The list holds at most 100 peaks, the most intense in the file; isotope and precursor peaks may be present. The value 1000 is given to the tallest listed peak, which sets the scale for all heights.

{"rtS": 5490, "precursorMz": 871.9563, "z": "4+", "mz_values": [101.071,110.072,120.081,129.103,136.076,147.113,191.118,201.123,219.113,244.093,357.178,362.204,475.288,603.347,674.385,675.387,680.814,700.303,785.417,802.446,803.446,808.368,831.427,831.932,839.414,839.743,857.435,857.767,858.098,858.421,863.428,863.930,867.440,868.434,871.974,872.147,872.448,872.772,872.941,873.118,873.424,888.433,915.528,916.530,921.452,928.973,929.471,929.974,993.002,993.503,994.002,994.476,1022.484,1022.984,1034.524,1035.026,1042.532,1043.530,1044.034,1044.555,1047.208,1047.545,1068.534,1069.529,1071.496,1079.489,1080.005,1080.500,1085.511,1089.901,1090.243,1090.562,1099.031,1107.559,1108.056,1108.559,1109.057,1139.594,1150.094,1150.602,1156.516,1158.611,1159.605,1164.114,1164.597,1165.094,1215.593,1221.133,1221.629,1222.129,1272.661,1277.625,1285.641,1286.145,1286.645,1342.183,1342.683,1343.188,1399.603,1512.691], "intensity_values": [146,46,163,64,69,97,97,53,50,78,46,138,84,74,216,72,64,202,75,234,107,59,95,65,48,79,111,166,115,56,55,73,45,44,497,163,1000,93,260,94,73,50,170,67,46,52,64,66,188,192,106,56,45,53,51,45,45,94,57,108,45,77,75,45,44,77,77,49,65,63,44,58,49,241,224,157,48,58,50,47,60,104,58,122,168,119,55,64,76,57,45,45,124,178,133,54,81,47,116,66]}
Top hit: AFQAQRGESQQEVQRLQTQLNELQAQLSQK 99%
Molecular formula: C146H242N48O51
Theoretical neutral mass: 3483.7819 Da
Precursor error: +4.1 ppm
Cleavages seen: 16 of 29
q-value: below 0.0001
Protein match: Nuclear mitotic apparatus protein 1 (Numa1, E9Q7G0)
Species: Mus musculus
Residues whose order the peaks leave open: A1-F2, Q3-E8, S9-E12, V13-L16, S28-Q29
Peaks accounted for:
1107.56	b19²⁺
802.45	y7
1108.06	b19²⁺ isotope
674.39	y6
993.50	b17²⁺ isotope
993.00	b17²⁺
1286.15	b22²⁺ isotope
915.53	y8
857.77	b22³⁺ isotope
120.08	F immonium
1108.56	b19²⁺ 2nd isotope
101.07	Q immonium
362.20	y3
1286.65	b22²⁺ 2nd isotope
1285.64	b22²⁺
1164.11	b20²⁺
858.10	b22³⁺ 2nd isotope
857.44	b22³⁺
1044.56	y9
803.45	y7 isotope
994.00	b17²⁺ 2nd isotope
1158.61	y10
191.12	a2
147.11	y1
1043.53	b18²⁺
475.29	y4
1342.68	b23²⁺ isotope
244.09	NE internal
1221.63	b21²⁺ isotope
785.42	y7-NH3
603.35	y5
863.93	b15-NH3²⁺
675.39	y6 isotope
916.53	y8 isotope
929.97	b16²⁺ 2nd isotope
1085.51	b10-H2O
129.10	y1-H2O
929.47	b16²⁺ isotope
1221.13	b21²⁺
680.81	b12²⁺
1159.61	y10 isotope
1044.03	b18²⁺ isotope
1222.13	b21²⁺ 2nd isotope
863.43	b15-H2O²⁺
1342.18	b23²⁺
201.12	LS internal
928.97	b16²⁺
1034.52	b18-H2O²⁺
888.43	b8
219.11	b2
1099.03	b19-NH3²⁺
1109.06	b19²⁺ 3rd isotope
1343.19	b23²⁺ 2nd isotope
357.18	QEV internal
1035.03	b18-H2O²⁺ isotope

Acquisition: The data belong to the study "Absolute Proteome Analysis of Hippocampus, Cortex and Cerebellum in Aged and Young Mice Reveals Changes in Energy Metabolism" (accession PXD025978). Material from Mus musculus was analysed. Sample conditions: strain: C57BL/10J; extract: SDS lysate, MED FASP LysC and trypsin digest. The sample was digested using trypsin. The spectra come from Q Exactive HF, and fragmentation was by HCD.